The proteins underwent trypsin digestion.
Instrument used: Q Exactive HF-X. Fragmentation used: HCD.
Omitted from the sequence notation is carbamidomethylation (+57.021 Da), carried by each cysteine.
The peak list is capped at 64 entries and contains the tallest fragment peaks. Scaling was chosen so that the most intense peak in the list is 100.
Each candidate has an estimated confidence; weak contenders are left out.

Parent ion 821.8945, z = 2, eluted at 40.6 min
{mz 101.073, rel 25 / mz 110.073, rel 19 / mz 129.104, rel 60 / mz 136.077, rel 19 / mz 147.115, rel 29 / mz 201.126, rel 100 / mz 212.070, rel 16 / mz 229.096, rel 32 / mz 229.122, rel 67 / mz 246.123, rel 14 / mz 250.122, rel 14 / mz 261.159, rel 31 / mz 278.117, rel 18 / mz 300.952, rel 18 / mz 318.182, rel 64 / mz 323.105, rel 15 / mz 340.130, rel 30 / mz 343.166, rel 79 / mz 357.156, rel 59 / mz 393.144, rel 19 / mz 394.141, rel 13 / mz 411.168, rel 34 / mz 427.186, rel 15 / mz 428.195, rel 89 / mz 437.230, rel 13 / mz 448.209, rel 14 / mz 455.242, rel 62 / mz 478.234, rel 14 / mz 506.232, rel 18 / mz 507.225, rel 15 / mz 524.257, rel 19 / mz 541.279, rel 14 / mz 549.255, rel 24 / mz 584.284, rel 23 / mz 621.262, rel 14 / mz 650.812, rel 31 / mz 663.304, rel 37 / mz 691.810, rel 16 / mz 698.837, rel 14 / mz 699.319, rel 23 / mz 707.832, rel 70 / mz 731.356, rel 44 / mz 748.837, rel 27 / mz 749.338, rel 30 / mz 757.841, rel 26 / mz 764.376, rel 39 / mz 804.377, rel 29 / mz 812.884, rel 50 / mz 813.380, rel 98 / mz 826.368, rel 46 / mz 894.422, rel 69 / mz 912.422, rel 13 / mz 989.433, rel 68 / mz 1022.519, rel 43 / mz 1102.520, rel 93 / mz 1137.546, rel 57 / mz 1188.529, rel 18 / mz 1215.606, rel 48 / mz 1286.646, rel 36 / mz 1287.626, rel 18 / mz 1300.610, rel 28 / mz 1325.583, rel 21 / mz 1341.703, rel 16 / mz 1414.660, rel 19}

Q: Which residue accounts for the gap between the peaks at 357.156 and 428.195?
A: The gap comes to 71.039. The residue that fits is alanine (A), residue mass 71.037.

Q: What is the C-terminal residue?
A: K, lysine.

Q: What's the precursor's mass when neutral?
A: Evaluating 2 × (m/z − 1.00728) gives 1641.774 Da.

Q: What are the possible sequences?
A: NNQAILYYNTDEGK 0.90

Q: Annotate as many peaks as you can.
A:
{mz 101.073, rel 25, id immonium Q / mz 110.073, rel 19, id unknown / mz 129.104, rel 60, id y(1)-H2O / mz 136.077, rel 19, id immonium Y / mz 147.115, rel 29, id y(1) / mz 201.126, rel 100, id unknown / mz 212.070, rel 16, id b(2)-NH3 / mz 229.096, rel 32, id b(2) / mz 229.122, rel 67, id unknown / mz 246.123, rel 14, id unknown / mz 250.122, rel 14, id internal-YN-CO / mz 261.159, rel 31, id unknown / mz 278.117, rel 18, id internal-YN / mz 300.952, rel 18, id unknown / mz 318.182, rel 64, id unknown / mz 323.105, rel 15, id unknown / mz 340.130, rel 30, id b(3)-NH3 / mz 343.166, rel 79, id unknown / mz 357.156, rel 59, id b(3) / mz 393.144, rel 19, id unknown / mz 394.141, rel 13, id unknown / mz 411.168, rel 34, id b(4)-NH3 / mz 427.186, rel 15, id unknown / mz 428.195, rel 89, id b(4) / mz 437.230, rel 13, id unknown / mz 448.209, rel 14, id y(4) / mz 455.242, rel 62, id unknown / mz 478.234, rel 14, id unknown / mz 506.232, rel 18, id unknown / mz 507.225, rel 15, id unknown / mz 524.257, rel 19, id b(5)-NH3 / mz 541.279, rel 14, id b(5) / mz 549.255, rel 24, id y(5) / mz 584.284, rel 23, id unknown / mz 621.262, rel 14, id unknown / mz 650.812, rel 31, id unknown / mz 663.304, rel 37, id y(6) / mz 691.810, rel 16, id unknown / mz 698.837, rel 14, id unknown / mz 699.319, rel 23, id unknown / mz 707.832, rel 70, id unknown / mz 731.356, rel 44, id unknown / mz 748.837, rel 27, id unknown / mz 749.338, rel 30, id unknown / mz 757.841, rel 26, id unknown / mz 764.376, rel 39, id unknown / mz 804.377, rel 29, id unknown / mz 812.884, rel 50, id parent-H2O++ / mz 813.380, rel 98, id parent-NH3++ / mz 826.368, rel 46, id y(7) / mz 894.422, rel 69, id unknown / mz 912.422, rel 13, id unknown / mz 989.433, rel 68, id y(8) / mz 1022.519, rel 43, id unknown / mz 1102.520, rel 93, id y(9) / mz 1137.546, rel 57, id unknown / mz 1188.529, rel 18, id unknown / mz 1215.606, rel 48, id y(10) / mz 1286.646, rel 36, id y(11) / mz 1287.626, rel 18, id unknown / mz 1300.610, rel 28, id unknown / mz 1325.583, rel 21, id unknown / mz 1341.703, rel 16, id unknown / mz 1414.660, rel 19, id unknown}

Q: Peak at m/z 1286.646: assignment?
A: mz=1286.646; ion=y(11); description=the last 11 residues (AILYYNTDEGK), charge 1+